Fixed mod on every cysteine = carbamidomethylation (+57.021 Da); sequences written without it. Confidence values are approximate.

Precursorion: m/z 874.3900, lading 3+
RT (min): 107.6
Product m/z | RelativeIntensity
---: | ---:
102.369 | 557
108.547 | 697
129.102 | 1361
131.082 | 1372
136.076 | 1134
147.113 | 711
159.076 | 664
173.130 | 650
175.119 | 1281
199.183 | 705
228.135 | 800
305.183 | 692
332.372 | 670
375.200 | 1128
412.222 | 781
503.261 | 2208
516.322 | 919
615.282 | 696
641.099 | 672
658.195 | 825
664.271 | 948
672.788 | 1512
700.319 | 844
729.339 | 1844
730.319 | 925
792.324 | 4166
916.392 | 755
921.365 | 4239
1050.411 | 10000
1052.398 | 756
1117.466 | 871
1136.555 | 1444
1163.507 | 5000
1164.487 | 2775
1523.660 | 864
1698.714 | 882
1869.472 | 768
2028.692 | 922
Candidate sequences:
1. SASYKYSEEANNLIEECEQAER picked at isotope +1	high
Mods: only the fixed ones; Monoisotopic mass: 2619.1395 Da; Intensity explained: 66%; Bonds covered: 11 of 21; Species: Homo sapiens; Neutral mass: 2620.148 Da (M+1 peak); Residues the ladder does not order: S1-A2, S3-Y6, S7-E8, E9-N12, C17-E18, A20-E21
Labelled peaks:
175.12 y1
375.20 y3
503.26 y4
792.32 y6
921.37 y7
1050.41 y8
1163.51 y9
159.08 b2
700.32 b6
916.39 b8
672.79 b12^2
729.34 b13^2
615.28 y5-NH3
664.27 b12-NH3^2
131.08 a2
228.14 NL internal
136.08 imm. Y

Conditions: The sample was sourced from Homo sapiens. The sample: material: peripheral blood mononuclear cells; treatment: inflammatory stimulation plus dexamethasone; extract: cytoplasmic proteins. Protein digestion was performed with trypsin. Precursors were fragmented using HCD.